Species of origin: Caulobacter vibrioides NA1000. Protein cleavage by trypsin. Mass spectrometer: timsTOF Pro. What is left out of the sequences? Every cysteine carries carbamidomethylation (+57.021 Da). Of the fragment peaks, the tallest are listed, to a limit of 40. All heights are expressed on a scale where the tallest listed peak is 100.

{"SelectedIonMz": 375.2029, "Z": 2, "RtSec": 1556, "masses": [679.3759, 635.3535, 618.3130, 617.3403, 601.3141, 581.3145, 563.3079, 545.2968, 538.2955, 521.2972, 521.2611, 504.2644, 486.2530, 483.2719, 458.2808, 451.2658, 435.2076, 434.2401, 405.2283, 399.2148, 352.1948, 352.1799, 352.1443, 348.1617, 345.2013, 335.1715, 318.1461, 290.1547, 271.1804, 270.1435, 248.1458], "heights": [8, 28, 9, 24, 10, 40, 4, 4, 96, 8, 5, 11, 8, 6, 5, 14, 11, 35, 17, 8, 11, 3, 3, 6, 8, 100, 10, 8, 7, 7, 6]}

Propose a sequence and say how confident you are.
APFVMGK
How sure: 95%
Runners-up: none

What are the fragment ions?
ion	m/z
y3-NH3	318.1461
y3	335.1715
y4	434.2401
internal FVMG	435.2076
y5	581.3145

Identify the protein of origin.
3-oxoadipyl-CoA thiolase (CCNA_02490, A0A0H3C9X2), residues 123 to 129; number of other genes with the same peptide: 1.